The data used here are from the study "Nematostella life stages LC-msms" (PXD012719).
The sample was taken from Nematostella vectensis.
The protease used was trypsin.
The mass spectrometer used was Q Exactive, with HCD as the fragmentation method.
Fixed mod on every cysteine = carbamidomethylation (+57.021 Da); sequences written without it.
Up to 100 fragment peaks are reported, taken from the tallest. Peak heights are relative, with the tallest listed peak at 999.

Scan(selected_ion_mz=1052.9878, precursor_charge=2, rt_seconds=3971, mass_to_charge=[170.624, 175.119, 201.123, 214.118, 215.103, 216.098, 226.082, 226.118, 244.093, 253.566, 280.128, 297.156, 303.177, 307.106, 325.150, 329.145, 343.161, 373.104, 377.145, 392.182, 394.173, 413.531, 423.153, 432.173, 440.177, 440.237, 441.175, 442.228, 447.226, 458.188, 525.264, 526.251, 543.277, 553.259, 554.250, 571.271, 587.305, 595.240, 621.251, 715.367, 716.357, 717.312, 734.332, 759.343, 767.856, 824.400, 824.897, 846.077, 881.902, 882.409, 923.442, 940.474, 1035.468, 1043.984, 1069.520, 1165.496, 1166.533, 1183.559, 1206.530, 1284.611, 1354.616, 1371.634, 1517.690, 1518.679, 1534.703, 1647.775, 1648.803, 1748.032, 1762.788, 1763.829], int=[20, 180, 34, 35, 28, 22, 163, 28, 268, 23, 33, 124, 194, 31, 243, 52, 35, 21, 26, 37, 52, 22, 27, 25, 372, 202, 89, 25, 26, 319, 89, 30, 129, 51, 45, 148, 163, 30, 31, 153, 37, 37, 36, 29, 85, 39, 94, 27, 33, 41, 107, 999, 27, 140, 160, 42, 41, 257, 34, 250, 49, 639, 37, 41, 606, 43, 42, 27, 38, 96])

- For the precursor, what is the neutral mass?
  2103.961 Da, calculated as (m/z − 1.00728) × 2.

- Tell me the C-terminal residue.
  Arginine [R].

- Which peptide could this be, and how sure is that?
  1. ENVDIYSTNEPQGAFHQR (99%)

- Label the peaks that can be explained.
  175.119 (y_1) | 303.177 (y_2) | 440.237 (y_3) | 587.305 (y_4) | 715.367 (y_6) | 940.474 (y_8) | 1069.520 (y_9) | 1183.559 (y_10) | 1284.611 (y_11) | 1371.634 (y_12) | 1534.703 (y_13) | 767.856 (y_13²⁺) | 1647.775 (y_14) | 824.400 (y_14²⁺) | 1762.788 (y_15) | 881.902 (y_15²⁺) | 244.093 (b_2) | 343.161 (b_3) | 458.188 (b_4) | 571.271 (b_5) | 734.332 (b_6) | 1165.496 (b_10) | 1518.679 (b_14) | 923.442 (y_8-NH3) | 526.251 (y_9-H2O²⁺) | 1166.533 (y_10-NH3) | 1354.616 (y_12-NH3) | 1517.690 (y_13-NH3) | 759.343 (y_13-NH3²⁺) | 226.082 (b_2-H2O) | 325.150 (b_3-H2O) | 440.177 (b_4-H2O) | 553.259 (b_5-H2O) | 554.250 (b_5-NH3) | 717.312 (b_6-NH3) | 216.098 (a_2) | 543.277 (a_5) | 1043.984 (parent-H2O²⁺) | 214.118 (int NV) | 215.103 (int VD) | 226.118 (int PQ) | 329.145 (int NVD) | 392.182 (int DIY) | 432.173 (int STNE) | 442.228 (int NVDI) | 882.409 (y_15²⁺+i)

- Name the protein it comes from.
  26S proteasome regulatory subunit RPN3 (NEMVEDRAFT_v1g233482, A7SQQ7), residues 424 to 441.

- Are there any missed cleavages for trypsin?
  Missed cleavages: none.